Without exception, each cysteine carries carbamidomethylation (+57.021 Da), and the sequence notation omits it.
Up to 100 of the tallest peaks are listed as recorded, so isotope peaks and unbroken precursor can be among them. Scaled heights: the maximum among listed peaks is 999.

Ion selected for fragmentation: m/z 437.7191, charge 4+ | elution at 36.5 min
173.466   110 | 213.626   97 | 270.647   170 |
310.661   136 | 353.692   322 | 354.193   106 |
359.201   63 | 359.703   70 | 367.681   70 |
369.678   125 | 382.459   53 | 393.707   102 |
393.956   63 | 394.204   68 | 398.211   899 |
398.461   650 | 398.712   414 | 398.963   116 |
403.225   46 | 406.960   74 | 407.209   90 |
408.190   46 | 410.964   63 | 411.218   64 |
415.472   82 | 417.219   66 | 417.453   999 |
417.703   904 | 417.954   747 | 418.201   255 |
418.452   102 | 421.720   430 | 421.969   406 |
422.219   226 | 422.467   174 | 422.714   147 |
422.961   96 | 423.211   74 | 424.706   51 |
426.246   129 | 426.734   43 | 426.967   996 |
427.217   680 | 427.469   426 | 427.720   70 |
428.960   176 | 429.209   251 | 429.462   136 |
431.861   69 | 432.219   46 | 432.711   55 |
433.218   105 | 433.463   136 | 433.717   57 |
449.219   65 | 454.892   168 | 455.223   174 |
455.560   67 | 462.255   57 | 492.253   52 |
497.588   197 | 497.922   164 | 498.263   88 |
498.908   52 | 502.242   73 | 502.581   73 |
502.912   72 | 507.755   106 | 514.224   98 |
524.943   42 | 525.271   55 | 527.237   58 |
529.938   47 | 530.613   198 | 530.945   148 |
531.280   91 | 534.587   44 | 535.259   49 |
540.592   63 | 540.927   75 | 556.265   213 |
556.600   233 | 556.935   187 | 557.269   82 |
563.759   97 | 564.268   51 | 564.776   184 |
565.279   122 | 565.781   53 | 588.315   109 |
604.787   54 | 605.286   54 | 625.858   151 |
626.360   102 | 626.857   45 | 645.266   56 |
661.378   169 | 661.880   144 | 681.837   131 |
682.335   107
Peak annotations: [(270.647, "y4^2"), (310.661, "b5^2"), (367.681, "b6^2"), (398.211, "y13^4"), (398.461, "y13^4 iso1"), (398.712, "y13^4 iso2"), (398.963, "y13^4 iso3"), (403.225, "y3"), (417.219, "b7^2"), (421.720, "precursor-64^4"), (421.969, "precursor-64^4 iso1"), (422.219, "precursor-64^4 iso2"), (422.467, "precursor-64^4 iso3"), (433.218, "precursor-18^4"), (433.463, "precursor-17^4"), (433.717, "precursor-17^4 iso1"), (449.219, "b11^3"), (454.892, "y11^3"), (455.223, "y11^3 iso1"), (455.560, "y11^3 iso2"), (497.588, "y12^3"), (497.922, "y12^3 iso1"), (507.755, "y8^2"), (530.613, "y13^3"), (530.945, "y13^3 iso1"), (531.280, "y13^3 iso2"), (534.587, "b13^3"), (556.265, "y9-17^2"), (564.776, "y9^2"), (565.279, "y9^2 iso1"), (565.781, "y9^2 iso2"), (604.787, "b10^2"), (605.286, "b10^2 iso1"), (681.837, "y11^2"), (682.335, "y11^2 iso1")]
Assignment: [Carbamyl]-DVKPHNVM[Oxidation]IDHQQK (confidence 50%); DVK[Carbamyl]PHNVM[Oxidation]IDHQQK (confidence 10%)

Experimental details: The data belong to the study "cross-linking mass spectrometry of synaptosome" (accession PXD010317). Organism(s): Mus musculus. Synaptosomes/microsomes isolated by sucrose-gradient centrifugation, cross-linked with 1 mM DSSO, reduced, alkylated, Lys-C/trypsin digested, SCX fractionated; C18 reversed-phase LC on Orbitrap with CID-MS2-MS3-ETD-MS2 acquisition. Sample details: run type: fraction series; strain: C57BL/6; material: hippocampus; extract: synaptosome fraction; treatment: DSSO cross-linking; fraction: SCX fraction 19. The enzyme used for digestion was trypsin. Instrument and fragmentation method: LTQ Orbitrap Elite, CID.